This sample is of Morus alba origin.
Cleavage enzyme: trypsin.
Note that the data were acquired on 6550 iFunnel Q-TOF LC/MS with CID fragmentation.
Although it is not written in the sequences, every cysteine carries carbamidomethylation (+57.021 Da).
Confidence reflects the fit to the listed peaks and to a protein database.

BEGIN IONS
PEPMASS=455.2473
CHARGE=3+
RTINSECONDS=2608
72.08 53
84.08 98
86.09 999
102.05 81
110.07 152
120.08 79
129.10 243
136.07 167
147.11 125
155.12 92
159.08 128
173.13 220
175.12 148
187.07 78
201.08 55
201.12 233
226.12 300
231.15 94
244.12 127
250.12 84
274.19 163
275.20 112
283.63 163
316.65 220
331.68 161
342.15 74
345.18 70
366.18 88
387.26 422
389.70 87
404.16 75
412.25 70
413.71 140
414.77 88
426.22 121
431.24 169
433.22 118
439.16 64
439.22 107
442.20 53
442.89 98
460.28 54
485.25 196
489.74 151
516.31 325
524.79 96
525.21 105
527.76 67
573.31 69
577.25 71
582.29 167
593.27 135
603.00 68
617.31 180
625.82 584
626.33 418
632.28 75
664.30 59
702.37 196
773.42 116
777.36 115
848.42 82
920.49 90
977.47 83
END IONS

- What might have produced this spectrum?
  LSDKFADAEIVR
Reliability: 0.99

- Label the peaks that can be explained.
  175.12 y1, 274.19 y2, 387.26 y3, 516.31 y4, 702.37 y6, 773.42 y7, 920.49 y8, 524.79 y9^2+, 625.82 y11^2+, 201.12 b2, 331.68 b6^2+, 848.42 b8, 977.47 b9, 617.31 y11-NH3^2+, 573.31 b5-H2O, 173.13 a2, 159.08 int AD-CO, 187.07 int AD, 72.08 immonium V, 84.08 immonium K-NH3, 86.09 immonium L/I, 102.05 immonium E, 120.08 immonium F

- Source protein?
  Uncharacterized protein (L484_001701, W9R7K2, Morus notabilis), residues 85 to 96.

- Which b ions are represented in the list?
  b2, b6, b8 and b9.

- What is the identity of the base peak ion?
  The peak at m/z 86.09 is assigned to immonium L/I, which represents the immonium ion of leucine or isoleucine.

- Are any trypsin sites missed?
  Missed sites: 1, after K4.